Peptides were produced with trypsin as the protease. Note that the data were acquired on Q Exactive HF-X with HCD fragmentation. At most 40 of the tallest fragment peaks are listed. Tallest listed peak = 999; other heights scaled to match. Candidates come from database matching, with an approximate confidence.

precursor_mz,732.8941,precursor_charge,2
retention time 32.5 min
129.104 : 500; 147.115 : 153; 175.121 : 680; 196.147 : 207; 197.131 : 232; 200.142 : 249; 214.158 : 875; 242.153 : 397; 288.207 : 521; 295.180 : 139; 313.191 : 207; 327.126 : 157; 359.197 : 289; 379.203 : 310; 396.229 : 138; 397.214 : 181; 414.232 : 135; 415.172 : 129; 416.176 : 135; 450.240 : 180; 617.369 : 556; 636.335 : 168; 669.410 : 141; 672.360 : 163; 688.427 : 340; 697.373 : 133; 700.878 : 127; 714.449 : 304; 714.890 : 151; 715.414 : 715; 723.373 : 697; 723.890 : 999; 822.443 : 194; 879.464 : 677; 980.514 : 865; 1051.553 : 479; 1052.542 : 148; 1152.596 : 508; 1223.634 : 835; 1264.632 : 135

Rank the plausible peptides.
QIATATGVSSSTVSR
Conf.: 99%

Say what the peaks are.
723.890 = prec-H2O++ | 214.158 = a2 | 980.514 = y10 | 1223.634 = y13 | 723.373 = y7 | 175.121 = y1 | 879.464 = y9 | 1152.596 = y12 | 1051.553 = y11 | 242.153 = b2 | 313.191 = b3 | 822.443 = y8 | 397.214 = b4-NH3 | 636.335 = y6 | 295.180 = b3-H2O | 396.229 = b4-H2O

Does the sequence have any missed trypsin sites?
No.

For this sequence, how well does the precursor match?
Against the calculated m/z of 732.8863, the error is +10.7 ppm.

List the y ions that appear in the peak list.
y1, y6, y7, y8, y9, y10, y11, y12 and y13.

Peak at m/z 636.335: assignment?
The ion at m/z 636.335 is y6, corresponding to the last 6 residues (SSTVSR), charge 1+.